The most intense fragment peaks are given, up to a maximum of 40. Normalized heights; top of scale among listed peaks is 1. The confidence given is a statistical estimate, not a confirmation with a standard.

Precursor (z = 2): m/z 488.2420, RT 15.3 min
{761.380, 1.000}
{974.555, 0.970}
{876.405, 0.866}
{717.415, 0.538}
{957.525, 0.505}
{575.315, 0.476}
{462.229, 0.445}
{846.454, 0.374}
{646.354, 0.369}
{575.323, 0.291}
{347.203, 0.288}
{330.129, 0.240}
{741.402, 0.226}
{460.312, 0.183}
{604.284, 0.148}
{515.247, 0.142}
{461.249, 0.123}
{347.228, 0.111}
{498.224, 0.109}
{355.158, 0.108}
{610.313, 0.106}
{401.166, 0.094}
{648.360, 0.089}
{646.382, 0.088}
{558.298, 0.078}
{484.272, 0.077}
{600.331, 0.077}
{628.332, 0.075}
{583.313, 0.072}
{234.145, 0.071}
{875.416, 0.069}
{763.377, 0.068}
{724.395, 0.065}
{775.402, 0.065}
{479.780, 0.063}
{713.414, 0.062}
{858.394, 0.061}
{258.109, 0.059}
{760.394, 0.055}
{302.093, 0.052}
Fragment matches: 347.203 -> y3, 462.229 -> y4, 575.315 -> y5, 646.354 -> y6, 761.380 -> y7, 876.405 -> y8, 330.129 -> b3, 401.166 -> b4, 858.394 -> y8-H2O
Top hit: VDDALN[Deamidated]ATR (0.98)
Mods: deamidation on N6; Mass error: +2.6 ppm; Bond coverage: 6 of 8; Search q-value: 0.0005; Measured neutral mass: 974.469 Da; Stretches of unproven order: A7-R9

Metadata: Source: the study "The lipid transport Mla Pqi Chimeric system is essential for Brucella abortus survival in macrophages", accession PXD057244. The specimen is from Brucella abortus. Recorded for this sample: material: cell lysate; extract: Strep-tag affinity pull-down of MpcA (MagStrep XT beads). Enzyme used for proteolysis: trypsin. Which instrument? timsTOF Pro.